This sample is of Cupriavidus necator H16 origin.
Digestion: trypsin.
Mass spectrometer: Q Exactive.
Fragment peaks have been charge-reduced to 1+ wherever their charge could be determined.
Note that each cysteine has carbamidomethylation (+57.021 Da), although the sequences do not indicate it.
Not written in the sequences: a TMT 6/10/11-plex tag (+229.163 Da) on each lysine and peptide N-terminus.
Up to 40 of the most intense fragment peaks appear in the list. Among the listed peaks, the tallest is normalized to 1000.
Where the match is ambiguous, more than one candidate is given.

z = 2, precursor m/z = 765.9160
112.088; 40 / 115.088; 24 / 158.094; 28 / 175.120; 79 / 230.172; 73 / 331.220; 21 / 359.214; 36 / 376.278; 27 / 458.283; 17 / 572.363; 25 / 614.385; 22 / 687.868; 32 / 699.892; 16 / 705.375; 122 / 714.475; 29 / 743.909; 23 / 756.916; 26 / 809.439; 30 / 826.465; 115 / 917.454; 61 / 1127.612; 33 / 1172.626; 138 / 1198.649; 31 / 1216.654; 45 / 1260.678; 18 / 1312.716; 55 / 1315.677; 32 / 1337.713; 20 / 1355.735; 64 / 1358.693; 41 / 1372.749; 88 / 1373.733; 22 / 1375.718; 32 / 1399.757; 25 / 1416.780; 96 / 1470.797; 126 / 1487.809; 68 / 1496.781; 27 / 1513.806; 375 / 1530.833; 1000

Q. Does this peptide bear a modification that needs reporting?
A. None to report.

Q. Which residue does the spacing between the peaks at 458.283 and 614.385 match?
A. Measured gap 156.102 versus residue mass 156.101: a match to arginine (R).

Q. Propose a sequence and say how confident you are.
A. EVRPDAVMATGR 99%

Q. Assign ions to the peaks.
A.
* 112.09 = R-NH3 immonium
* 158.09 = y1-NH3+
* 175.12 = y1+
* 230.17 = tag ion
* 331.22 = a1+
* 359.21 = b1+
* 458.28 = b2+
* 614.39 = b3+
* 705.38 = y7+
* 756.92 = p-H2O++
* 809.44 = b5-NH3+
* 826.47 = b5+
* 917.45 = y9+
* 1127.61 = b8+
* 1172.63 = y11+
* 1198.65 = b9+
* 1530.83 = p+

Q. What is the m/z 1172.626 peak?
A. The ion y11+ accounts for m/z 1172.626: the last 11 residues (VRPDAVMATGR), charge 1+.

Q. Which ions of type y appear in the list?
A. y1, y7, y9 and y11.

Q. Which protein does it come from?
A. Malic enzyme (NAD-binding) (maeA, Q0K6Z3), residues 315 to 326.